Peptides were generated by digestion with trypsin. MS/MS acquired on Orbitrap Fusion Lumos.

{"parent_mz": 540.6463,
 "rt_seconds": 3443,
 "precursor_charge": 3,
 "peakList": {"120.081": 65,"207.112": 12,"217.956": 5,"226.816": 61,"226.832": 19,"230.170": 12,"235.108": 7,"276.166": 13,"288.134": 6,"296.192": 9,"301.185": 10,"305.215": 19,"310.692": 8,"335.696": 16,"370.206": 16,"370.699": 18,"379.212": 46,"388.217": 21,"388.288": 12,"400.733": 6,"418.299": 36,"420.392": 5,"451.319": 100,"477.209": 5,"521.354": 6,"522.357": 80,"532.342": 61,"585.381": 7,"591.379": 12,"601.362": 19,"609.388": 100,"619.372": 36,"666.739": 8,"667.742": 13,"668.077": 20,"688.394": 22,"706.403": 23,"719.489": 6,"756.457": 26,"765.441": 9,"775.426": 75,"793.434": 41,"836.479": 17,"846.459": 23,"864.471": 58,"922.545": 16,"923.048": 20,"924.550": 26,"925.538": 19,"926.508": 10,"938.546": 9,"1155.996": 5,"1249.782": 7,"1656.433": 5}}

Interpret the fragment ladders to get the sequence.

With m/z 540.6463 and charge 3+, the precursor has a neutral mass of 1618.917 Da.

y ladder as read from the C-terminus, with water plus a proton (19.018) as the base:
y1 451.319: +432.301 = K(+304.21)
y2 522.357: +71.038 = A
y3 609.388: +87.031 = S
y4 756.457: +147.069 = F
The whole peptide (MH+) lies 863.47 above the last y ion, matching a gap that this step does not resolve

Starting from a proton (1.007), the b series reads from the N-terminus:
b1 418.299: +417.292 = L/I with the terminal +304.21
b2 532.342: +114.043 = N
b3 619.372: +87.030 = S
b4 706.403: +87.031 = S
b5 793.434: +87.031 = S
b6 864.471: +71.037 = A

The matched peptide reads [TMTpro]-LNSSSAFSAK[TMTpro] and has a calculated mass of 1618.918 Da. Telling L from I takes more than these masses.

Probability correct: 0.99
Fragment assignments:
| m/z | ion |
|---|---|
| 120.081 | imm F |
| 207.112 | FS-CO internal |
| 235.108 | FS internal |
| 296.192 | y3-H2O^2 |
| 305.215 | cleaved tag |
| 418.299 | b1 |
| 451.319 | y1 |
| 522.357 | y2 |
| 532.342 | b2 |
| 591.379 | a3 |
| 601.362 | b3-H2O |
| 609.388 | y3 |
| 619.372 | b3 |
| 688.394 | b4-H2O |
| 706.403 | b4 |
| 756.457 | y4 |
| 765.441 | a5 |
| 775.426 | b5-H2O |
| 793.434 | b5 |
| 836.479 | a6 |
| 846.459 | b6-H2O |
| 864.471 | b6 |